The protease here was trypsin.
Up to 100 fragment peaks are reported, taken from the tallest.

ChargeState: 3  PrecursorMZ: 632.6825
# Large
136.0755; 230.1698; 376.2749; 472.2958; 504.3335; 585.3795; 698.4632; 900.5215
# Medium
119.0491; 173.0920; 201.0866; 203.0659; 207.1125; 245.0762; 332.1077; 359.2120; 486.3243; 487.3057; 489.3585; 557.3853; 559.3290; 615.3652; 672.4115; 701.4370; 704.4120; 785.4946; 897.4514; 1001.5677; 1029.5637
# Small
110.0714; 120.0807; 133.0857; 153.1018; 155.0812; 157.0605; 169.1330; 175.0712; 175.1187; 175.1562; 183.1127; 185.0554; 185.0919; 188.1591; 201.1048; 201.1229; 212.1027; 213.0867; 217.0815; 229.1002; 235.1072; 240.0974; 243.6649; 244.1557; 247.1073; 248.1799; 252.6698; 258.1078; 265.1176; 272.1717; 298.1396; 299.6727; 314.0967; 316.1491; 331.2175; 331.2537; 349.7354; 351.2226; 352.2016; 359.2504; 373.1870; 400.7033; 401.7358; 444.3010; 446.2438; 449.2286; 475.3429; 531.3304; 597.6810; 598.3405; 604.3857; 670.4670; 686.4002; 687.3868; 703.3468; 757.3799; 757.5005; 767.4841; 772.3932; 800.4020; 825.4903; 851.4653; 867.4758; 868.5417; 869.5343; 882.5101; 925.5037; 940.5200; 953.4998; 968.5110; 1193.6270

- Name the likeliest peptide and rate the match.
  [TMT6plex]-ELLLSDEYAEQK[TMT6plex], confident, 99%

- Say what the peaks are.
  376.2749 = y1 | 504.3335 = y2 | 252.6698 = y2^2+ | 704.4120 = y4 | 867.4758 = y5 | 359.2120 = b1 | 472.2958 = b2 | 585.3795 = b3 | 698.4632 = b4 | 785.4946 = b5 | 900.5215 = b6 | 1029.5637 = b7 | 359.2504 = y1-NH3 | 486.3243 = y2-H2O | 487.3057 = y2-NH3 | 244.1557 = y2-NH3^2+ | 615.3652 = y3-H2O | 686.4002 = y4-H2O | 687.3868 = y4-NH3 | 767.4841 = b5-H2O | 882.5101 = b6-H2O | 331.2175 = a1 | 444.3010 = a2 | 557.3853 = a3 | 670.4670 = a4 | 757.5005 = a5 | 1001.5677 = a7 | 173.0920 = internal AE-CO | 175.0712 = internal SD-CO | 183.1127 = internal LS-H2O | 185.0554 = internal SD-H2O | 201.0866 = internal AE | 201.1229 = internal LS | 203.0659 = internal SD | 207.1125 = internal YA-CO | 217.0815 = internal DE-CO | 235.1072 = internal YA | 240.0974 = internal EQ-H2O | 245.0762 = internal DE | 258.1078 = internal EQ | 298.1396 = internal LSD-H2O | 314.0967 = internal SDE-H2O | 316.1491 = internal LSD | 332.1077 = internal SDE | 136.0755 = imm Y | 230.1698 = intact tag
Looks chimeric with: [TMT6plex]-ESILLTIPPGSQAGQR/3 at m/z 632.70, with 175.1187 = y1 | 446.2438 = b2 | 559.3290 = b3 | 672.4115 = b4 | 703.3468 = y7 | 800.4020 = y8 | 897.4514 = y9